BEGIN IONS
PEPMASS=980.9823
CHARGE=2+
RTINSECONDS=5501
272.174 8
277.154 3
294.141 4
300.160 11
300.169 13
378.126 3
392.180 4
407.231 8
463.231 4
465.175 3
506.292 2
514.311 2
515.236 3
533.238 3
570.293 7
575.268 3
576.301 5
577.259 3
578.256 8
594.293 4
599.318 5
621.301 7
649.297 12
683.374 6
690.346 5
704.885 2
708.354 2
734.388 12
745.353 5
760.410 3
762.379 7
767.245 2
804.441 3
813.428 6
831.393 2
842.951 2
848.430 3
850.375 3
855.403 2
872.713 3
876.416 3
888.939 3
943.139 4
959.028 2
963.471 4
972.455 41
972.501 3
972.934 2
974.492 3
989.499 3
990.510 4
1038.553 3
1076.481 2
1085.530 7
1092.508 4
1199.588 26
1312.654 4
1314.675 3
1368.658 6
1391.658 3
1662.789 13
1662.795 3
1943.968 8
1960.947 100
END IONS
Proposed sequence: WLYDAINIC(+57.02)ELYLM(+15.99)K
Confidence: secure
PTMs: carbamidomethylation on C9 and oxidation on M14; Mass error: +1.3 ppm; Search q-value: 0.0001; Order not shown by the fragments: W1-L2, C9-E10, L13-K15
Peak annotations: a2 (272.174), b2 (300.169), int LYD (392.180), y3 (407.231), b3 (463.231), y4-CH4SO (506.292), y4 (570.293), b4 (578.256), a5 (621.301), b5 (649.297), y5 (683.374), b6 (762.379), y13^2 (831.393), a7 (848.430), b7 (876.416), y7 (972.455), b8 (989.499), b8 iso1 (990.510), y8 (1085.530), y10 (1312.654), b11 (1391.658), parent (1960.947)

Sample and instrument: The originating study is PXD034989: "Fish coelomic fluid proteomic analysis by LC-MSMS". The protease here was trypsin. The peptides were measured on timsTOF Pro.